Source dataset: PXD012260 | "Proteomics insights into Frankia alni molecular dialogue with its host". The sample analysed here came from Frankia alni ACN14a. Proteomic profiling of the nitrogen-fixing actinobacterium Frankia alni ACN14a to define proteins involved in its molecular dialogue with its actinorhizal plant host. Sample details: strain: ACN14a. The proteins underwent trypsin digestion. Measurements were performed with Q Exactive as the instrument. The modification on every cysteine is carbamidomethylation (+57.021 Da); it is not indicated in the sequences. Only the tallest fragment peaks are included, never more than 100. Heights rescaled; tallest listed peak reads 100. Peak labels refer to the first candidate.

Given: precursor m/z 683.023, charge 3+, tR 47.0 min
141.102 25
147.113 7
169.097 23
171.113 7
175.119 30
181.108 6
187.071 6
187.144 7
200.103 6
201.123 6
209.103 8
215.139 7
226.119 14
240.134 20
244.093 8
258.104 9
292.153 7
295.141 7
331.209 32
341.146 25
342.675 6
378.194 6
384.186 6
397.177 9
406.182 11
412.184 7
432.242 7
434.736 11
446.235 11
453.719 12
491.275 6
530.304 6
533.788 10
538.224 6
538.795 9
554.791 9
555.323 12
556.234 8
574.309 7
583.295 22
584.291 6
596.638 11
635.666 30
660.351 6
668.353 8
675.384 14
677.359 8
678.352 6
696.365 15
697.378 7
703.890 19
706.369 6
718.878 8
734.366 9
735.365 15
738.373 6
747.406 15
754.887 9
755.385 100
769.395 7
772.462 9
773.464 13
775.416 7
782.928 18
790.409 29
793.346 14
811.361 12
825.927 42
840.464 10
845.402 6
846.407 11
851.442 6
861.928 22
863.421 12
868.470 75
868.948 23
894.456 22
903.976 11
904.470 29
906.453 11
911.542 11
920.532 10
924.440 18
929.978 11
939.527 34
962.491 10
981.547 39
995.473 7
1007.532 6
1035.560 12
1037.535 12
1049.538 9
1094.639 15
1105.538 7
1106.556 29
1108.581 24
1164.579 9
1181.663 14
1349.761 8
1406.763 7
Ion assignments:
* 175.12 = y1+
* 226.12 = internal-PAG
* 240.13 = b3+
* 244.09 = internal-AGD
* 292.15 = y5++
* 331.21 = y3+
* 341.15 = internal-PAGD
* 342.68 = y6++
* 378.19 = y7++
* 412.18 = internal-PAGDA
* 434.74 = y8++
* 446.24 = y4+
* 491.28 = y9++
* 583.30 = y5+
* 635.67 = y20+++
* 675.38 = y13++
* 703.89 = y14++
* 747.41 = y15++
* 755.39 = y7+
* 782.93 = y16++
* 851.44 = y8-NH3+
* 868.47 = y8+
* 868.95 = y18++
* 904.47 = y19++
* 981.55 = y9+
* 1094.64 = y10+
* 1181.66 = y11+
* 1349.76 = y13+
* 1406.76 = y14+
Rank 1: AAPAGDASGPASLLLATHDGVR
Probability: 98%
Formula: C87H143N27O30
Calculated monoisotopic mass: 2046.0494 Da
Explained intensity: 44%
From protein: Oxidoreductase (FRAAL5078, Q0RFM4)
Residues: 488-509
Observed mass: 2046.047 Da